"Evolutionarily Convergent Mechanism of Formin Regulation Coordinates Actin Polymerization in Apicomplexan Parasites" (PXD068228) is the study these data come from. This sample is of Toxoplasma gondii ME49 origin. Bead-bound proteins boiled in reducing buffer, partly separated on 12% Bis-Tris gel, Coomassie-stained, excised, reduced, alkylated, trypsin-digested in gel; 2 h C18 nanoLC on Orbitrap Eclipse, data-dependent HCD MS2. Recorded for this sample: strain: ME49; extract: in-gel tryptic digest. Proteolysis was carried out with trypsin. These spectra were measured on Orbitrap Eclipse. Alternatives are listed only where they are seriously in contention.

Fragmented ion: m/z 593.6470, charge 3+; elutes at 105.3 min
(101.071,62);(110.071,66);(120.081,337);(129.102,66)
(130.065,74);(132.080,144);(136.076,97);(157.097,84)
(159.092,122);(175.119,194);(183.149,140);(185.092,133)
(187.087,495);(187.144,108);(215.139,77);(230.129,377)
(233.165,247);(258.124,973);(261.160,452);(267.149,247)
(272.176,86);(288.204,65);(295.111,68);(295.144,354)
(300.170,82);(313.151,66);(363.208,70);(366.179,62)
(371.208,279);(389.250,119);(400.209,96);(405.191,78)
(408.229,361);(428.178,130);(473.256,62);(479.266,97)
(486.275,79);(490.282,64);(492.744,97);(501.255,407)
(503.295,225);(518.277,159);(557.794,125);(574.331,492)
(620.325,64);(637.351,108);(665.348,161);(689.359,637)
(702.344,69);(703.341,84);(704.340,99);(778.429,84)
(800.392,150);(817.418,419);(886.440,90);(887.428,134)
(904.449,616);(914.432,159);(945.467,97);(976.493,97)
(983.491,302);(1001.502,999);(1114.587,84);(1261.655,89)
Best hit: AWIFFLPSQDANTIR
Conf.: high
Explained intensity: 82%
Backbone bonds with an ion: 13 of 14
Source protein: Tsp1 domain TSP12 (Precursor),related protein (TGME49_279420, S8G720)
Protein positions: 837-851
Precursor neutral mass: 1777.919 Da
Peaks accounted for: 175.119 -> y1, 288.204 -> y2, 389.250 -> y3, 503.295 -> y4, 574.331 -> y5, 689.359 -> y6, 817.418 -> y7, 904.449 -> y8, 1001.502 -> y9, 501.255 -> y9++, 1114.587 -> y10, 557.794 -> y10++, 1261.655 -> y11, 258.124 -> b2, 371.208 -> b3, 518.277 -> b4, 665.348 -> b5, 778.429 -> b6, 800.392 -> y7-NH3, 400.209 -> y7-H2O++, 886.440 -> y8-H2O, 887.428 -> y8-NH3, 983.491 -> y9-H2O, 492.744 -> y9-NH3++, 230.129 -> a2, 490.282 -> a4, 637.351 -> a5, 157.097 -> int. PS-CO, 185.092 -> int. PS, 187.144 -> int. TI-CO, 215.139 -> int. TI, 233.165 -> int. IF-CO, 261.160 -> int. IF, 267.149 -> int. FF-CO, 272.176 -> int. WI-CO, 295.144 -> int. FF, 300.170 -> int. WI, 313.151 -> int. PSQ, 408.229 -> int. IFF, 428.178 -> int. PSQD, 101.071 -> imm. Q, 120.081 -> imm. F, 159.092 -> imm. W